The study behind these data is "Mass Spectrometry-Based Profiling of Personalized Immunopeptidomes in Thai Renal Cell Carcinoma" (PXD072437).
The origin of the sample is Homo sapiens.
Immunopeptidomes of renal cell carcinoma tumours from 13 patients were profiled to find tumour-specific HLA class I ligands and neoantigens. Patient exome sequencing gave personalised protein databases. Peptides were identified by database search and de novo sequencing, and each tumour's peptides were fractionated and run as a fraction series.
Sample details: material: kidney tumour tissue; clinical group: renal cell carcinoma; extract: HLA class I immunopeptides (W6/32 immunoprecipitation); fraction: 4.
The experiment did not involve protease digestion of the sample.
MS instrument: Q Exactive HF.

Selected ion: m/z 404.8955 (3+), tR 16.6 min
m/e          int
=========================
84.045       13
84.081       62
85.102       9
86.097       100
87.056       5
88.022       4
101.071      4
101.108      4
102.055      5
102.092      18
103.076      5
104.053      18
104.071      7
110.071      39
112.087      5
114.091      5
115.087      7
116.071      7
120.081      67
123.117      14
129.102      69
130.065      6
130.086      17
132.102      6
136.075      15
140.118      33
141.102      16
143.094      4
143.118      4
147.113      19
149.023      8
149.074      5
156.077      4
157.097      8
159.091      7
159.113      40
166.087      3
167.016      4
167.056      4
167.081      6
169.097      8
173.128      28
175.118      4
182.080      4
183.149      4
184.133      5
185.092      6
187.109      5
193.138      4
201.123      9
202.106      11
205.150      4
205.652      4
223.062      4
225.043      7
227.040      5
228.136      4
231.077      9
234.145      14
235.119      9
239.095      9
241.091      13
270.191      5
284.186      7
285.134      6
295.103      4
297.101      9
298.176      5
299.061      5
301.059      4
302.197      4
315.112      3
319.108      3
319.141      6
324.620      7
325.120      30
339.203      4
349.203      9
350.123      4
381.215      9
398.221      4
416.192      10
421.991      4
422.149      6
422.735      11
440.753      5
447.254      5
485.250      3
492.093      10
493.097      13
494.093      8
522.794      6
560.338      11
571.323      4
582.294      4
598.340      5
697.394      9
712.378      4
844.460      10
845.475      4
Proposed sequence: APSIFHLNVSK - very high, 99%
Modified residues: none; Calculated mass: 1211.6663 Da; Bond coverage: 8 of 10; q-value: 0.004; Measured neutral mass: 1211.665 Da; Order taken from the database: S3-I4, N8-V9
Annotation: y1+ +K = 147.113; y2+ +S = 234.145; y4+ +NV = 447.254; y5+ +L = 560.338; y6+ +H = 697.394; y6++ = 349.203; y7+ +F = 844.460; y7++ = 422.735; y9++ +SI = 522.794; y10++ +P = 571.323; y10+++ = 381.215; b2+ +AP = 169.097; y1-H2O+ = 129.102; y1-NH3+ = 130.086; a2+ = 141.102; a3+ = 228.136; PSI internal = 298.176; IFH internal = 398.221; SIFH internal = 485.250; Imm-K-NH3 = 84.081; Imm-L/I = 86.097; Imm-N = 87.056; Imm-K = 101.108; Imm-H = 110.071; Imm-F = 120.081